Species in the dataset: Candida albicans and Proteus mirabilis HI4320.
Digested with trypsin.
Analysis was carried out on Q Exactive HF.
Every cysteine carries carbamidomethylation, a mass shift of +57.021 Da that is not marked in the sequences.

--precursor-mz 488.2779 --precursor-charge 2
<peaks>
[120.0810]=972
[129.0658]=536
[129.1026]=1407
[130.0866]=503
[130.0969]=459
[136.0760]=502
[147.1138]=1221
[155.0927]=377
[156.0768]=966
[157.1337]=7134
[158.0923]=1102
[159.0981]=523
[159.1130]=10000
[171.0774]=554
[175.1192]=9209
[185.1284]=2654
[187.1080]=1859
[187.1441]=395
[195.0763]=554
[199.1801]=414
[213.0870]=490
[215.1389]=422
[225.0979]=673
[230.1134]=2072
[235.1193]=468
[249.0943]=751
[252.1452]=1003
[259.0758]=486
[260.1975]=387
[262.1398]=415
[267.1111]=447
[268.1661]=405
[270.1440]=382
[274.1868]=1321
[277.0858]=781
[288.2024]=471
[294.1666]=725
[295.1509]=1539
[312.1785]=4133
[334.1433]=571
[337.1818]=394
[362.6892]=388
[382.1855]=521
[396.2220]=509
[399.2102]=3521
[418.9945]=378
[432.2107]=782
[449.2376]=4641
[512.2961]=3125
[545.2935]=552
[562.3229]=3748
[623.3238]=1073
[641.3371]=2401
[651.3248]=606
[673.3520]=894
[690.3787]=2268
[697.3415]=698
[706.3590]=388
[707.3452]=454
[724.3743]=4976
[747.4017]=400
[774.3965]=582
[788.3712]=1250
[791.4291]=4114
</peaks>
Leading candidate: ALTQLHHR 99%
Modified residues: none; Chemical formula: C42H70N16O11; Calculated monoisotopic mass: 974.5410 Da; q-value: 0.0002; Protein: Exodeoxyribonuclease 7 large subunit (xseA, B4EY61); Residues: 295-302; Organism: Proteus mirabilis; Precursor neutral mass: 974.541 Da; Order not shown by the fragments: A1-L2
Explained peaks: [(175.12, "y1"), (157.13, "a2"), (449.24, "y3"), (312.18, "y2"), (791.43, "y6"), (562.32, "y4"), (185.13, "b2"), (690.38, "y5"), (230.11, "internal TQ"), (295.15, "y2-NH3"), (158.09, "y1-NH3"), (673.35, "y5-NH3"), (432.21, "y3-NH3"), (294.17, "y2-H2O"), (774.40, "y6-NH3"), (545.29, "y4-NH3"), (396.22, "y6 2+"), (215.14, "internal LT"), (268.17, "b3-H2O"), (187.14, "internal LT-CO"), (337.18, "y5-NH3 2+")]
Likely interfering peptide: SVM(+15.99)EISHR (2+, m/z 487.74): b2 187.11, b3 334.14, y3 399.21, y4 512.30, y5 641.34, y6 788.37